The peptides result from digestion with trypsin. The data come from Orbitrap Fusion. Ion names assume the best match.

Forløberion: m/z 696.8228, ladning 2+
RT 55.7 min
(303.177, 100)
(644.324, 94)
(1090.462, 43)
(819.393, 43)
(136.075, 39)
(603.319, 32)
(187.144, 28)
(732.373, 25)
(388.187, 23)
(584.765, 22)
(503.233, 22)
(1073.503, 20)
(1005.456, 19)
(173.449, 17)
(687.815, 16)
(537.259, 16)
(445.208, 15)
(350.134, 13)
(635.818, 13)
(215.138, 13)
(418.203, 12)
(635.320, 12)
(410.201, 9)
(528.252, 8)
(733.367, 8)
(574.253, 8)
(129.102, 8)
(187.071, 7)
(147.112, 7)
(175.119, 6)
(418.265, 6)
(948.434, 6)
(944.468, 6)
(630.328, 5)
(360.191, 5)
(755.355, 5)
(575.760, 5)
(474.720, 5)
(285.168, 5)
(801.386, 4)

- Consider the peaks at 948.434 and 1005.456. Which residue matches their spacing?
  A difference of 57.022 is observed; it matches glycine (G), residue mass 57.021.

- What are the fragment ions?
  * 303.18 = y2
* 1090.46 = b10
* 819.39 = y7
* 136.08 = Y immonium
* 603.32 = y5
* 388.19 = b3
* 584.77 = y10^2
* 503.23 = y9^2
* 1005.46 = y9
* 687.82 = precursor-H2O^2
* 445.21 = b4
* 350.13 = int YGE
* 418.20 = y3
* 410.20 = y7^2
* 574.25 = b5
* 187.07 = int GE
* 175.12 = y1
* 948.43 = y8
* 360.19 = a3
* 575.76 = y10-H2O^2
* 474.72 = y8^2
* 285.17 = y2-H2O
* 801.39 = y7-H2O

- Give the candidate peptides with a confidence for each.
  [-17.0265]-QLYGESEGKDQR
Assignment confidence: 99%